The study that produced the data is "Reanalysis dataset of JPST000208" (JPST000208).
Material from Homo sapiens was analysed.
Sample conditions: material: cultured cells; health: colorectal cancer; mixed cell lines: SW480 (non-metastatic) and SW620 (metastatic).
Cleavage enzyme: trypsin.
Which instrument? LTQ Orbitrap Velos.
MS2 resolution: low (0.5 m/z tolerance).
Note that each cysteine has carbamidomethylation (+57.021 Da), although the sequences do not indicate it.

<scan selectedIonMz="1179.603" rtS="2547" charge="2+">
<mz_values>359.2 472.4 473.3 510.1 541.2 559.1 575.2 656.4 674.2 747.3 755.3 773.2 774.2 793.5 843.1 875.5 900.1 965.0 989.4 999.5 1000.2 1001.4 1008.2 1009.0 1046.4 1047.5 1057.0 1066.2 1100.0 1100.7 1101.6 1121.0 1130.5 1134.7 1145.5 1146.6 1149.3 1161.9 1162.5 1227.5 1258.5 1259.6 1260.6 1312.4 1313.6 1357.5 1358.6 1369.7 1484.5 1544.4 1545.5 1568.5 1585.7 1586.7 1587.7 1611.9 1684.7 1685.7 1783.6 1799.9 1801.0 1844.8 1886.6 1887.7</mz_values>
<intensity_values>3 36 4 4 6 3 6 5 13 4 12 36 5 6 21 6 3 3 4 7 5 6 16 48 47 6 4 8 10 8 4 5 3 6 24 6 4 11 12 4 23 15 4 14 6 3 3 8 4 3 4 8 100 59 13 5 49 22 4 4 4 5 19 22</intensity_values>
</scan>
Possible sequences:
1. VKDSEDVPMVLVGNKCDLPSR (prob. 99%)
Modified residues: only the fixed ones; Molecular formula: C99H168N28O34S2; Intensity explained: 76%; Cleavages seen: 14 of 20; Protein's organism: Homo sapiens; Neutral mass: 2357.191 Da; Residues whose order the peaks leave open: V1-D3, P8-M9, C16-D17, P19-R21
Annotated peaks:
m/z 359.2: y3
m/z 472.4: y4
m/z 473.3: y4 M+1
m/z 541.2: b5-H2O
m/z 559.1: b5
m/z 674.2: b6
m/z 747.3: y6
m/z 755.3: b7-H2O
m/z 773.2: b7
m/z 774.2: b7 M+1
m/z 793.5: y14²⁺
m/z 843.1: y15²⁺
m/z 875.5: y7
m/z 965.0: y17²⁺
m/z 989.4: y8
m/z 1001.4: b9
m/z 1008.2: y18²⁺
m/z 1046.4: y9
m/z 1047.5: y9 M+1
m/z 1145.5: y10
m/z 1146.6: y10 M+1
m/z 1258.5: y11
m/z 1259.6: y11 M+1
m/z 1312.4: b12
m/z 1313.6: b12 M+1
m/z 1357.5: y12
m/z 1358.6: y12 M+1
m/z 1369.7: b13
m/z 1585.7: y14
m/z 1586.7: y14 M+1
m/z 1611.9: b15
m/z 1684.7: y15
m/z 1685.7: y15 M+1
m/z 1799.9: y16
m/z 1801.0: y16 M+1
m/z 1886.6: b17
m/z 1887.7: b17 M+1